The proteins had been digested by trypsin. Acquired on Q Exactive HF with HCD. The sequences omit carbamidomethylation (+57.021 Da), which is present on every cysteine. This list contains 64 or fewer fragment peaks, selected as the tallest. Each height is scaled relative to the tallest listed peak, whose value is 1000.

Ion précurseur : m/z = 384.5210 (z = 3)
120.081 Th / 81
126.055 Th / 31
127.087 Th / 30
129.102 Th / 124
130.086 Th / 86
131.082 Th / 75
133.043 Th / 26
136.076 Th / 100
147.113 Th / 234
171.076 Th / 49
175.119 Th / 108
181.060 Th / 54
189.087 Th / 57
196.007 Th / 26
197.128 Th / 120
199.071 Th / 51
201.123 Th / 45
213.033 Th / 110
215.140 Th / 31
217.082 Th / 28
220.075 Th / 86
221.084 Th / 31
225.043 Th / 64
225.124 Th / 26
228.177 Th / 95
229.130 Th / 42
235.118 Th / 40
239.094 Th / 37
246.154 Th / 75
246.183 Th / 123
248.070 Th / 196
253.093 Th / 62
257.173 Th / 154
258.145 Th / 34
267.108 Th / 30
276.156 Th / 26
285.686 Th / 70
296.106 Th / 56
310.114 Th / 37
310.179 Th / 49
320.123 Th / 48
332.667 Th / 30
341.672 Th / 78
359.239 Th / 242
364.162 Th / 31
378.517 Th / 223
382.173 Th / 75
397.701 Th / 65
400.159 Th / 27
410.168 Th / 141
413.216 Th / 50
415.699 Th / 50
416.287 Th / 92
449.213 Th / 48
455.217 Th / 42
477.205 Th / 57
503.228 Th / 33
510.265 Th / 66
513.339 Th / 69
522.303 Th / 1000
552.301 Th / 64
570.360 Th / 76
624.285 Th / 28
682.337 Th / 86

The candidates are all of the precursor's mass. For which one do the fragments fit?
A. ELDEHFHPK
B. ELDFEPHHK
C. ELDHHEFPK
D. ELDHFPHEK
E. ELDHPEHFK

Candidate D. Matches among the b and y ions: 4 for A, 4 for B, 4 for C, 7 for D and 4 for E.

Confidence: secure, 99%
Identified fragments: y1 +K at 147.11; y2 +E at 276.16; y3 +H at 413.22; y4 +P at 510.27; y6(2+) +HF at 397.70; y7(2+) +D at 455.22; b8(2+) at 503.23; y1-H2O at 129.10; y1-NH3 at 130.09; y2-H2O at 258.15; b2-H2O at 225.12; b4-H2O at 477.21; b5-H2O at 624.29; a2 at 215.14; precursor-H2O(3+) at 378.52; imm(F) at 120.08